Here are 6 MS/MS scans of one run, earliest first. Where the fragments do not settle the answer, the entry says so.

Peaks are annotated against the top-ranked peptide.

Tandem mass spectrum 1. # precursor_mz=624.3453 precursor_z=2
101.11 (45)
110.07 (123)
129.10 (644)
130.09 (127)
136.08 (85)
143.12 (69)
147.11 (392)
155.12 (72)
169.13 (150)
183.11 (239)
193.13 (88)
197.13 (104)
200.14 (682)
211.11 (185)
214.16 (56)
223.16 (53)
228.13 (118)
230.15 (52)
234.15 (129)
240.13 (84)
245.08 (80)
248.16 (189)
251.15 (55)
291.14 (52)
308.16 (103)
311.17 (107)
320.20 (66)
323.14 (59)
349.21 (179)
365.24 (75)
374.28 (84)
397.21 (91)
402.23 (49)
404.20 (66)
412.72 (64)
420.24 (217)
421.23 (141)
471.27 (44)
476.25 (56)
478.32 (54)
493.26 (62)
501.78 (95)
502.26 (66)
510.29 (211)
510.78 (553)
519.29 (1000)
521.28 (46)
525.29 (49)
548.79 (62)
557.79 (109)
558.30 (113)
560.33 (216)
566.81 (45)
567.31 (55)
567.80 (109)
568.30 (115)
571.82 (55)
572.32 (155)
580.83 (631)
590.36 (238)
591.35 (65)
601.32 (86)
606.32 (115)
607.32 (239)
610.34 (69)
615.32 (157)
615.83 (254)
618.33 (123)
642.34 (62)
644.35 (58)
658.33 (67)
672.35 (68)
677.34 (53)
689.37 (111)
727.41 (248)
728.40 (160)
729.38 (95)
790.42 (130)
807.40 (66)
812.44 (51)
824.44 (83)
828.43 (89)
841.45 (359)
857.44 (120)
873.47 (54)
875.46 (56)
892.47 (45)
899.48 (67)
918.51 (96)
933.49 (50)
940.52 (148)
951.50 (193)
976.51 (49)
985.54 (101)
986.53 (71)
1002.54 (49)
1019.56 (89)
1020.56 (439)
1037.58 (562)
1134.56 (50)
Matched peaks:
- 147.11: y1 +K
- 248.16: y2 +T
- 349.21: y3 +T
- 420.24: y4 +A
- 590.36: y6 +AV
- 727.41: y7 +H
- 841.45: y8 +N
- 421.23: y8^2
- 940.52: y9 +V
- 1037.58: y10 +P
- 519.29: y10^2
- 211.11: b2 +N(-17.03)I
- 308.16: b3 +P
- 521.28: b5 +VN
- 658.33: b6 +H
- 729.38: b7 +A
- 828.43: b8 +V
- 899.48: b9 +A
- 129.10: y1-H2O
- 130.09: y1-NH3
- 230.15: y2-H2O
- 402.23: y4-H2O
- 824.44: y8-NH3
- 412.72: y8-NH3^2
- 1019.56: y10-H2O
- 1020.56: y10-NH3
- 510.29: y10-H2O^2
- 510.78: y10-NH3^2
- 567.31: y11-NH3^2
- 291.14: b3-NH3
- 183.11: a2
- 615.83: parent-NH3^2
- 169.13: internal-PV-CO
- 197.13: internal-PV
- 311.17: internal-PVN
- 618.33: internal-PVNHAV
- 101.11: imm(K)
- 110.07: imm(H)
Best match: N(-17.03)IPVNHAVATTK
How sure: 70%
Close rivals: none of these (30%)

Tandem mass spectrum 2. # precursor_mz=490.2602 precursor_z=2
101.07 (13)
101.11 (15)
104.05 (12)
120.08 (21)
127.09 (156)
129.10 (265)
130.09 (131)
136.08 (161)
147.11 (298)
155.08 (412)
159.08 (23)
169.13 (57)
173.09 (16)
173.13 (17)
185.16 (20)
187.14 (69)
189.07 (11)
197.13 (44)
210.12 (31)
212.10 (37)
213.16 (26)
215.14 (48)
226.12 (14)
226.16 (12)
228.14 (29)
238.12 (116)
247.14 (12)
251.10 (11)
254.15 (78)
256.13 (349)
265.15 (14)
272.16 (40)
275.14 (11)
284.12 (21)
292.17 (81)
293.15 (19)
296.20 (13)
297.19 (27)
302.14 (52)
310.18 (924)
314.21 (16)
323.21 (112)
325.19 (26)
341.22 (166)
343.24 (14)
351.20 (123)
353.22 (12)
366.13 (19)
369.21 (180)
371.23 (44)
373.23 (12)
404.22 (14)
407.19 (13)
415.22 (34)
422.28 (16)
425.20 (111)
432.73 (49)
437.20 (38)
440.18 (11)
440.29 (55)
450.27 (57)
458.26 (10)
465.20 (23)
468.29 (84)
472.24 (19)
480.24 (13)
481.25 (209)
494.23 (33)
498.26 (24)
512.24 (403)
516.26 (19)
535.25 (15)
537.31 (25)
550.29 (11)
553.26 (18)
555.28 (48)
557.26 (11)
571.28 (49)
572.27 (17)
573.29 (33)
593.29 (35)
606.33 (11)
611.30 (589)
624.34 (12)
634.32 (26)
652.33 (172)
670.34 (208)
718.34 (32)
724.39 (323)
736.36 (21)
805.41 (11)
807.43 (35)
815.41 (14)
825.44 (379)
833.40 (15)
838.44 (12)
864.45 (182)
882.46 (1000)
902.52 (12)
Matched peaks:
- 147.11: y1 +K
- 310.18: y2 +Y
- 425.20: y3 +D
- 512.24: y4 +S
- 611.30: y5 +V
- 724.39: y6 +I
- 825.44: y7 +T
- 882.46: y8 +G
- 155.08: b2 +PG
- 256.13: b3 +T
- 369.21: b4 +I
- 468.29: b5 +V
- 670.34: b7 +SD
- 833.40: b8 +Y
- 129.10: y1-H2O
- 130.09: y1-NH3
- 292.17: y2-H2O
- 293.15: y2-NH3
- 407.19: y3-H2O
- 494.23: y4-H2O
- 593.29: y5-H2O
- 807.43: y7-H2O
- 404.22: y7-H2O^2
- 864.45: y8-H2O
- 432.73: y8-H2O^2
- 238.12: b3-H2O
- 351.20: b4-H2O
- 450.27: b5-H2O
- 537.31: b6-H2O
- 652.33: b7-H2O
- 127.09: a2
- 228.14: a3
- 341.22: a4
- 805.41: a8
- 481.25: parent-H2O^2
- 159.08: internal-GT
- 185.16: internal-IV-CO
- 187.14: internal-TI-CO
- 197.13: internal-TI-H2O
- 213.16: internal-IV
- 215.14: internal-TI
- 254.15: internal-GTI-H2O
- 272.16: internal-GTI
- 296.20: internal-TIV-H2O
- 314.21: internal-TIV
- 366.13: internal-SDY
- 371.23: internal-GTIV
- 415.22: internal-IVSD
- 465.20: internal-VSDY
- 101.11: imm(K)
- 136.08: imm(Y)
Best match: PGTIVSDYK
How sure: 99%
Mods: none
Elemental formula: C44H70N10O15
Organism: Methanococcus maripaludis

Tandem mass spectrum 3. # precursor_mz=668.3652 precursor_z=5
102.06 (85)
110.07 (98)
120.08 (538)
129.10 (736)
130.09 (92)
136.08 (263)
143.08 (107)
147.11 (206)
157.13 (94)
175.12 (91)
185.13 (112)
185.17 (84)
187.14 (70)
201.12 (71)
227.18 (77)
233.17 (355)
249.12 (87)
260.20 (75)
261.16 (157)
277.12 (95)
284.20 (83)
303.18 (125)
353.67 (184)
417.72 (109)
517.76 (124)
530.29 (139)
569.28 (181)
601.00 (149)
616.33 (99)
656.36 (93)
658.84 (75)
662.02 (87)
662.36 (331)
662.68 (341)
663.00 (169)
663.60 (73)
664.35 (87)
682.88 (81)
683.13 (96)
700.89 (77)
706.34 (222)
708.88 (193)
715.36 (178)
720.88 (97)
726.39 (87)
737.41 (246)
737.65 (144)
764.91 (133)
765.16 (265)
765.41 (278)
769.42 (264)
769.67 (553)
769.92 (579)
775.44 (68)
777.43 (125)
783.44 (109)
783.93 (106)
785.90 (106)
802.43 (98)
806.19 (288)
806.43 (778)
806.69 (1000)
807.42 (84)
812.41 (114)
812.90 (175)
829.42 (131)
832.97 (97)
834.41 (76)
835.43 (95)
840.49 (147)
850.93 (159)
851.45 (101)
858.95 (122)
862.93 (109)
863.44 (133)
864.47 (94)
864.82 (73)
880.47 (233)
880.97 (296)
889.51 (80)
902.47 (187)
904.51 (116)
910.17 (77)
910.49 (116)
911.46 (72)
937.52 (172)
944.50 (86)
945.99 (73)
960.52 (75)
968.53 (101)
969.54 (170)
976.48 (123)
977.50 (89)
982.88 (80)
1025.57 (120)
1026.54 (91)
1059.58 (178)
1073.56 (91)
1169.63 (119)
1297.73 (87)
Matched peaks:
- 147.11: y1 +K
- 260.20: y2 +I
- 1059.58: y9
- 530.29: y9^2
- 783.44: y13^2
- 904.51: y15^2 +EI
- 968.53: y16^2 +Q
- 864.47: y22^3
- 910.17: y23^3 +H
- 982.88: y25^3 +FA
- 261.16: b2 +IF
- 829.42: b14^2
- 129.10: y1-H2O
- 130.09: y1-NH3
- 944.50: y8-H2O
- 233.17: a2
- 664.35: parent-H2O^5
- 102.06: imm(E)
- 110.07: imm(H)
- 120.08: imm(F)
- 136.08: imm(Y)
Best match: IFEFAHEN(+0.98)GLKIQEISYKKPNLNDVFIK with an M+2 precursor
How sure: 80%
Close rivals: IFEFAHENGLKIQ(+0.98)EISYKKPNLNDVFIK with an M+2 precursor (5%); none of these (15%)
Organism: Methanococcus maripaludis

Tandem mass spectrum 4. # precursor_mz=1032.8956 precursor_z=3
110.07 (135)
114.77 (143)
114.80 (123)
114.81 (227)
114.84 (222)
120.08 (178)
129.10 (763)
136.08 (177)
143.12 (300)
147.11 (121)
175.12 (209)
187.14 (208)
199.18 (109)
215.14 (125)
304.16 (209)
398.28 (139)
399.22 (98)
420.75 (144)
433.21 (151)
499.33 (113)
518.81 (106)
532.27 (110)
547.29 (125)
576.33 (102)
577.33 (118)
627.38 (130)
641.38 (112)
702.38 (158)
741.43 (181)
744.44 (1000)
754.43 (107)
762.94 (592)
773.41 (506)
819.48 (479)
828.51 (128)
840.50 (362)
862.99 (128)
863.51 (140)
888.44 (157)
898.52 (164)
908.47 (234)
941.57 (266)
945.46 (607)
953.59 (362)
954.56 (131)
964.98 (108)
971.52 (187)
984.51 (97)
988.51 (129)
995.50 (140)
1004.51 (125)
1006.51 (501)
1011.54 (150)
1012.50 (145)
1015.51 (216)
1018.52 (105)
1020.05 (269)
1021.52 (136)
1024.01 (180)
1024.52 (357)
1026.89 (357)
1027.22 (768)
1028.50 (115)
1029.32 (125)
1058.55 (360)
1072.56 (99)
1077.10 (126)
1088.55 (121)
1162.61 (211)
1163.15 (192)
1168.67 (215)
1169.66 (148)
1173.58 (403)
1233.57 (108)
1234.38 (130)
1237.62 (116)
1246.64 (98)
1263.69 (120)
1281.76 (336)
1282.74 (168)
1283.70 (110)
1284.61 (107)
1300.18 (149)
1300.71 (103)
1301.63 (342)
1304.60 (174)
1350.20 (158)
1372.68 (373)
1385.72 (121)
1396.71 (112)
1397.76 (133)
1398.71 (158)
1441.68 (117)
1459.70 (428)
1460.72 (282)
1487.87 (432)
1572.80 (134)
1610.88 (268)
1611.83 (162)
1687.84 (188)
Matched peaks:
- 175.12: y1 +R
- 304.16: y2 +E
- 433.21: y3 +E
- 532.27: y4 +V
- 702.38: y6 +GL
- 773.41: y7 +A
- 888.44: y8 +D
- 945.46: y9 +G
- 1058.55: y10 +L
- 1173.58: y11 +D
- 1301.63: y12 +Q
- 1372.68: y13 +A
- 1459.70: y14 +S
- 1572.80: y15 +L
- 1687.84: y16 +D
- 908.47: y17^2 +K
- 964.98: y18^2 +I
- 1072.56: y20^2 +TN
- 1350.20: y26^2
- 1385.72: y27^2 +A
- 971.52: y28^3 +K(+14.02)
- 398.28: b4
- 499.33: b5 +T
- 627.38: b7 +GA
- 741.43: b8 +N
- 840.50: b9 +V
- 420.75: b9^2
- 953.59: b10 +I
- 1168.67: b12 +TN
- 1281.76: b13 +I
- 641.38: b13^2
- 762.94: b15^2 +KD
- 819.48: b16^2 +L
- 862.99: b17^2 +S
- 898.52: b18^2 +A
- 1020.05: b20^2 +QD
- 1162.61: b23^2 +LGD
- 1284.61: y12-NH3
- 1441.68: y14-H2O
- 518.81: b11-H2O^2
- 576.33: b12-NH3^2
- 754.43: b15-NH3^2
- 1011.54: b20-NH3^2
- 1026.89: parent-H2O^3
- 1027.22: parent-NH3^3
- 187.14: internal-IT-CO
- 215.14: internal-IT
- 399.22: internal-GLVE
Best match: LAK(+14.02)ATGANVITNIKDLSAQDLGDAGLVEER
How sure: 85%
Close rivals: none of these (15%)
Mods: methylation on K3
Elemental formula: C132H226N38O47
Organism: Methanococcus maripaludis

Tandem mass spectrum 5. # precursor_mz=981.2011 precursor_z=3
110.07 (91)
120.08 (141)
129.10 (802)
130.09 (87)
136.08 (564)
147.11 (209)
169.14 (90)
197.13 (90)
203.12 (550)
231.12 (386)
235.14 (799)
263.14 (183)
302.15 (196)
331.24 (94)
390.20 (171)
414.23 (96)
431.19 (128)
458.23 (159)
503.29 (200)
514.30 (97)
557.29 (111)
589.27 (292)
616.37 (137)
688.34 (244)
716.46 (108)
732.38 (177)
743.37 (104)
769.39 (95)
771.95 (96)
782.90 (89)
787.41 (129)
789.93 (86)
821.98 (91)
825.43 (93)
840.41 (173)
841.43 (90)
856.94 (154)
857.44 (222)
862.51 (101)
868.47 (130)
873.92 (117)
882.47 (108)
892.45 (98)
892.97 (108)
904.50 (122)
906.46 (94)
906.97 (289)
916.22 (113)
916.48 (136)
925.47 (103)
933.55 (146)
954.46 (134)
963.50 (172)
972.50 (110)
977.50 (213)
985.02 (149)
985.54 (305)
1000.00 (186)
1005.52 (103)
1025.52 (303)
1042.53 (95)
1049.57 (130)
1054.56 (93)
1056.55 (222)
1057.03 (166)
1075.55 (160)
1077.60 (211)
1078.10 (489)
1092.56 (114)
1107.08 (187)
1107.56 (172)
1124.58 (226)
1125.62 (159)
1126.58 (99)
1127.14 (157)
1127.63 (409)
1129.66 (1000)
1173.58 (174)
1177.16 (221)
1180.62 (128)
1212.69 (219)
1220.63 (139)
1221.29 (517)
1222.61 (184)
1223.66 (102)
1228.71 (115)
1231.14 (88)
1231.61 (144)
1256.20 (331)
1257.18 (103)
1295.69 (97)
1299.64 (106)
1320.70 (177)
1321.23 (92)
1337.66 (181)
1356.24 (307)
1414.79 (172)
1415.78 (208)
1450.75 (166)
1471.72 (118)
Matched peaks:
- 147.11: y1 +K
- 390.20: y3 +NE
- 503.29: y4 +L
- 616.37: y5 +I
- 862.51: y7 +FV
- 933.55: y8 +A
- 1129.66: y10 +PV
- 1228.71: y11 +V
- 1414.79: y13 +GE
- 771.95: y14^2 +K
- 985.02: y18^2
- 1077.60: y20^2 +GK
- 1127.14: y21^2 +V
- 231.12: b2 +MV
- 302.15: b3 +A
- 431.19: b4 +E
- 589.27: b6 +SA
- 688.34: b7 +V
- 787.41: b8 +V
- 972.50: b10 +GK
- 1299.64: b13 +PDD
- 856.94: b17^2
- 906.46: b18^2 +V
- 129.10: y1-H2O
- 130.09: y1-NH3
- 769.39: b8-H2O
- 203.12: a2
- 414.23: internal-VKGE
- 458.23: internal-DDVK
- 514.30: internal-PVAFV
- 120.08: imm(F)
- 857.44: b17^2 13C
- 906.97: b18^2 13C
- 1078.10: y20^2 13C
- 1127.63: y21^2 13C
Best match: MVAESAVVGKPDDVKGEVPVAFVILNEK with an M+1 precursor
How sure: 99%
Mods: none
Elemental formula: C132H218N32O41S
Organism: Methanococcus maripaludis

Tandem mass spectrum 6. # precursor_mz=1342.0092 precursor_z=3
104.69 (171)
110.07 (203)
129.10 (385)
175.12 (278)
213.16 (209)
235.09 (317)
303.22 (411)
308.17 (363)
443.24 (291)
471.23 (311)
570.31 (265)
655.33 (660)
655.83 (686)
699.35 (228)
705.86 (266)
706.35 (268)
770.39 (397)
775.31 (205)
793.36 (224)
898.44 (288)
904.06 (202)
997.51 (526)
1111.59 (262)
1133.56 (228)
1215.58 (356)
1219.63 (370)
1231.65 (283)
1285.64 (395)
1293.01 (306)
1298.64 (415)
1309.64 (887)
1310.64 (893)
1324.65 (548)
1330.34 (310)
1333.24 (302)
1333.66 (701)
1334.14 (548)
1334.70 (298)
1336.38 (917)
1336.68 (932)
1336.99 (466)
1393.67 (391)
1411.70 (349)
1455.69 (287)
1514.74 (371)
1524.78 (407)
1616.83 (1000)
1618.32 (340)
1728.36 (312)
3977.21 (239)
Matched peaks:
- 175.12: y1 +R
- 303.22: y2 +K
- 1309.64: y11
- 655.33: y11^2
- 705.86: y12^2 +T
- 308.17: b3 +IGH
- 471.23: b4 +Y
- 570.31: b5 +V
- 699.35: b6 +E
- 770.39: b7 +A
- 898.44: b8 +Q
- 997.51: b9 +V
- 1393.67: y12-NH3
- 1618.32: y29-H2O^2
- 1298.64: b24-NH3^2
- 110.07: imm(H)
- 655.83: y11^2 13C
- 706.35: y12^2 13C
- 1310.64: y11 13C
Best match: IGHYVEAQVLESIGVDMVDESEVLTPADEVNH(+15.99)IDKR with an M+1 precursor
How sure: 75%
Close rivals: IGHYVEAQVLESIGVDMVDESEVLTP(+15.99)ADEVNHIDKR with an M+1 precursor (15%)
These differ only in where the modification sits.
Organism: Methanococcus maripaludis

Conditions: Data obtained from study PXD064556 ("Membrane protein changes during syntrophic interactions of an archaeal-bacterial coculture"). Organisms in this study: Nitratidesulfovibrio vulgaris str. Hildenborough and Methanococcus maripaludis S2. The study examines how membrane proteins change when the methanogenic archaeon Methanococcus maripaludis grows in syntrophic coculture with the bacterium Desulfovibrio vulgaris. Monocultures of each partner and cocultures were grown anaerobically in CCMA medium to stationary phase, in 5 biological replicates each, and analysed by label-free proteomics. The sample: treatment: monoculture; material: whole cells; medium: CCMA medium, anaerobic, 37 °C; time: stationary phase. Proteins were cut into peptides with trypsin. Peptides were fragmented with HCD and the spectra were recorded on Orbitrap Exploris 480.